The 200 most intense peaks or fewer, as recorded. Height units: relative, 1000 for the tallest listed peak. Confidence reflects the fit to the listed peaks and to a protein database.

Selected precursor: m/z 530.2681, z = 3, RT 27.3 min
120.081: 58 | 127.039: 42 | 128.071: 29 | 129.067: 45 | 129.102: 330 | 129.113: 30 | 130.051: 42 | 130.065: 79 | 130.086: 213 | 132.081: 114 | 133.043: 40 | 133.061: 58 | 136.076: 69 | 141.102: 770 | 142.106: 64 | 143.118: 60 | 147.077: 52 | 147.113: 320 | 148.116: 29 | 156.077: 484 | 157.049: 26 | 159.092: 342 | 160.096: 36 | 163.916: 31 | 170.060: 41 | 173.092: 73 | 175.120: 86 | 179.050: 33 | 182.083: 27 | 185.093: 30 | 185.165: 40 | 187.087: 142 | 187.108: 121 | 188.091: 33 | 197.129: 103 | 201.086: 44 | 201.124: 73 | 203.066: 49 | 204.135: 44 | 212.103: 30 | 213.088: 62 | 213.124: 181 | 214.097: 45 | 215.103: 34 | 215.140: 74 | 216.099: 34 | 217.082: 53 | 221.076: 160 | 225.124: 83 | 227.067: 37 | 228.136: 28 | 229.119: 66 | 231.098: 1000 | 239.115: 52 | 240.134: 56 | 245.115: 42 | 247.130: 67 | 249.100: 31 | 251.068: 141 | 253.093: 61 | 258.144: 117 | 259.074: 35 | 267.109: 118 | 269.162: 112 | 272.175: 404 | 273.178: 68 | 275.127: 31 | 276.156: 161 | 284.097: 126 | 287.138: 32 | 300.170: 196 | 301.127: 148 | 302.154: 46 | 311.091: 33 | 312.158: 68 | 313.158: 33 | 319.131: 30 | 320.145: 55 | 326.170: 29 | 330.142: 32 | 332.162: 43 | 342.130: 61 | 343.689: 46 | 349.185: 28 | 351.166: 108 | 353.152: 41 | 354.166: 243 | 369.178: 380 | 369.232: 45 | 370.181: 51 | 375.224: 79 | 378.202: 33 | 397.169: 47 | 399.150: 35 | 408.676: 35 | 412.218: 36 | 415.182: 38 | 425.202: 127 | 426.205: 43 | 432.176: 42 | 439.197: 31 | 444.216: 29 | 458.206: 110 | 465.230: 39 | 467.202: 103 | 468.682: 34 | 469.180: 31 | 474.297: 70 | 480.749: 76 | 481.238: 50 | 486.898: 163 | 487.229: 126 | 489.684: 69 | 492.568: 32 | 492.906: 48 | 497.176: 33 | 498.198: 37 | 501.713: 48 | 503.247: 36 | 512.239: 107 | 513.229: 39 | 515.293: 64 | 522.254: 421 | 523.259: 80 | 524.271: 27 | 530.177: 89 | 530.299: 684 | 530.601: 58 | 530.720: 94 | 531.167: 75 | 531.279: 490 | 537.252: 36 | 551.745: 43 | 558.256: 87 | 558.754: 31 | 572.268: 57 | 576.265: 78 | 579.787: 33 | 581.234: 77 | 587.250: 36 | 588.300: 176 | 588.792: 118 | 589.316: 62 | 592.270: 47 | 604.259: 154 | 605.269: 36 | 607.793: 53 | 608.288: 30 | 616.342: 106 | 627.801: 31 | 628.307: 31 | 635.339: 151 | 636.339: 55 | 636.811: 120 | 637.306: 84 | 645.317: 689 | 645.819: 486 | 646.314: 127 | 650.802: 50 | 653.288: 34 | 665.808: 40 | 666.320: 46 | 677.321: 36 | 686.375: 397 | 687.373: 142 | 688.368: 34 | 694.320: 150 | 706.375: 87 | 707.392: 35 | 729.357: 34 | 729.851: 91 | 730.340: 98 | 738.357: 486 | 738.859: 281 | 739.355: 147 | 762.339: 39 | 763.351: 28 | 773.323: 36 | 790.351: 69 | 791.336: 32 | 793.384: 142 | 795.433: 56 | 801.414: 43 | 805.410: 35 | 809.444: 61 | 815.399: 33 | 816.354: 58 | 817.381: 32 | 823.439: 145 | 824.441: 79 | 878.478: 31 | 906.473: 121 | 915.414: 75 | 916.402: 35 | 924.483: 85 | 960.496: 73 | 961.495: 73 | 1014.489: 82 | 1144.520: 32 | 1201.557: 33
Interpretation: LWNSQHHPDVVEK (99%)
Precursor error: +1.9 ppm | Intensity explained: 32% | Bond coverage: 11 of 12 | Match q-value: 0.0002 | Neutral mass: 1587.782 Da | Residues the ladder does not order: S4-Q5
Peak annotations:
y1	147.113
y2	276.156
y3	375.224
y4	474.297
y5	589.316
y6	686.375
y6^2	343.689
y7	823.439
y7^2	412.218
y8	960.496
y8^2	480.749
y10^2	588.300
y11^2	645.317
y12^2	738.357
b2	300.170
b9^2	558.256
b10^2	607.793
y1-H2O	129.102
y1-NH3	130.086
y2-H2O	258.144
y2-NH3^2	130.065
y7-H2O	805.410
y10-NH3^2	579.787
y11-NH3^2	636.811
y12-H2O^2	729.357
y12-NH3^2	729.851
a2	272.175
p-H2O^3	524.271
int(PDV)	312.158
int(NSQ)	330.142
int(NSQH)	467.202
imm W	159.092
y1 M+1	148.116
imm W M+1	160.096
a2 M+1	273.178
b9^2 M+1	558.754
y11^2 M+1	645.819
y6 M+1	687.373
y12^2 M+1	738.859
y12^2 M+2	739.355
y7 M+1	824.441
y8 M+1	961.495

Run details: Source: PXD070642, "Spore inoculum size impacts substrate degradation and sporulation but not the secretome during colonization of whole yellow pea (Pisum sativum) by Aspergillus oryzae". The study's record names Lathyrus oleraceus and Aspergillus oryzae RIB40. Sample conditions: material: aqueous extract of colonized pea; time: 7 days; medium: whole yellow pea (solid-state fermentation). Digest: trypsin. Instrument used: Orbitrap Exploris 480.